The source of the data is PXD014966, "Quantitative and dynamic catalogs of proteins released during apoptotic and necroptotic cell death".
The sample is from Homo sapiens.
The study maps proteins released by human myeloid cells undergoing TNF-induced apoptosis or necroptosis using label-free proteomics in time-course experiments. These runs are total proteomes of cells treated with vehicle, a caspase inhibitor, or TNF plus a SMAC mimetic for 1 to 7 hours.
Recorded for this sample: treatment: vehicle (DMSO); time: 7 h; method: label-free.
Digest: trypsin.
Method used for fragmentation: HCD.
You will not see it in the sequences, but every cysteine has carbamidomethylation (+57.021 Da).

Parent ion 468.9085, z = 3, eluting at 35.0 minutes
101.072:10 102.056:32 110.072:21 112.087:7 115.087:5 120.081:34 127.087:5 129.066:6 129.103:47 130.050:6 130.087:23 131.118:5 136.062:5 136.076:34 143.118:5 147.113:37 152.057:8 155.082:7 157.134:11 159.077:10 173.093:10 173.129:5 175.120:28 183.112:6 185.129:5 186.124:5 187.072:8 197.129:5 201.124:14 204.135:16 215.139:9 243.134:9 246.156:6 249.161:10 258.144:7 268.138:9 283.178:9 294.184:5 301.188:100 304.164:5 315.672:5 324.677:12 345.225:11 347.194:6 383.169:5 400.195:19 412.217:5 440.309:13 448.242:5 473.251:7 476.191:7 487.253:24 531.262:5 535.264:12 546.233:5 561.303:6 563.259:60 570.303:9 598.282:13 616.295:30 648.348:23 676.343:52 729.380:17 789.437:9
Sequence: QRDYILEGEPGK, probability 99%
Precursor mass error: -0.6 ppm
Matched intensity: 68%
Source protein: Signal recognition particle subunit SRP68 (SRP68, Q9UHB9)
Position in protein: 361-372
Protein's organism: Homo sapiens
Observed mass: 1403.704 Da
Order not shown by the fragments: Q1-D3, G8-E9
Ions assigned: y1+ = 147.113, y2+ = 204.135, y3+ = 301.188, y5+ = 487.253, y6+ = 616.295, y7+ = 729.380, b3+ = 400.195, b4+ = 563.259, b5+ = 676.343, y1-H2O+ = 129.103, y1-NH3+ = 130.087, y2-H2O+ = 186.124, y3-H2O+ = 283.178, y4-H2O+ = 412.217, y6-H2O+ = 598.282, b2-NH3+ = 268.138, b3-NH3+ = 383.169, b4-NH3+ = 546.233, a1+ = 101.072, a4+ = 535.264, a5+ = 648.348, internal PG-CO = 127.087, internal PG = 155.082, internal EG-CO = 159.077, internal EG = 187.072, internal LE-CO = 215.139, internal LE = 243.134, Imm-E = 102.056, Imm-R-NH3 = 112.087, Imm-Y = 136.076